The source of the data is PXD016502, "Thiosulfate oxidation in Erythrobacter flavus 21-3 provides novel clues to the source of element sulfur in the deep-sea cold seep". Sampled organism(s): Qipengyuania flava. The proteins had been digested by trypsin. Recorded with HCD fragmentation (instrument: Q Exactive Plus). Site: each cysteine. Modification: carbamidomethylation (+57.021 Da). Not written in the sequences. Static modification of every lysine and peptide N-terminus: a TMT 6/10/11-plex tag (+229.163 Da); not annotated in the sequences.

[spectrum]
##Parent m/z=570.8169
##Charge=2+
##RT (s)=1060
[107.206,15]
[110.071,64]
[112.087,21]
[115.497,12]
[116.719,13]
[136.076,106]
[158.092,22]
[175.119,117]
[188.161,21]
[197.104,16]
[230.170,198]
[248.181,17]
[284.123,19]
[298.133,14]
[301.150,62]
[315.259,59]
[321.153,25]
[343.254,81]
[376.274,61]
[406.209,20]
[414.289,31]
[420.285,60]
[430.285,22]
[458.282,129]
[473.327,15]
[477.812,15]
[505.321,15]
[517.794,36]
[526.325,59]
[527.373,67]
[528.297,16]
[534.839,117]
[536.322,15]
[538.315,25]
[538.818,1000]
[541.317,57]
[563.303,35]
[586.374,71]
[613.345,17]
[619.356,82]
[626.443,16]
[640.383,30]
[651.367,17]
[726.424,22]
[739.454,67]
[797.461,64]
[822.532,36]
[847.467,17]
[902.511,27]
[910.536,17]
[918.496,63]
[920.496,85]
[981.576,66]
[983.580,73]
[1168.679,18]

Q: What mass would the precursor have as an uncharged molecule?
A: The value is 1139.619 Da, the product of (m/z − 1.00728) and 2.

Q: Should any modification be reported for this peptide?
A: Yes, the peptide bears oxidation on M3.

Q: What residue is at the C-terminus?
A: It is arginine (R).

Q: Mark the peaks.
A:
| m/z | ion |
|---|---|
| 175.119 | y(1) |
| 536.322 | y(4) |
| 343.254 | b(1) |
| 458.282 | b(2) |
| 158.092 | y(1)-NH3 |
| 321.153 | y(2)-NH3 |
| 619.356 | y(5)-CH4SO |
| 541.317 | b(3)-CH4SO |
| 640.383 | b(4)-CH4SO |
| 739.454 | b(5)-CH4SO |
| 315.259 | a(1) |
| 430.285 | a(2) |
| 538.818 | precursor-CH4SO²⁺ |
| 112.087 | immonium R-NH3 |
| 136.076 | immonium Y |
| 230.170 | cleaved tag |

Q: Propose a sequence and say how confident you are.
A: {"LDM[Oxidation]VVYR": "high, 95%"}

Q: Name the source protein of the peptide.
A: Small ribosomal subunit protein uS4 (rpsD, A0A222EZU8), residues 96 to 102.

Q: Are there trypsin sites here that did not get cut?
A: No, none.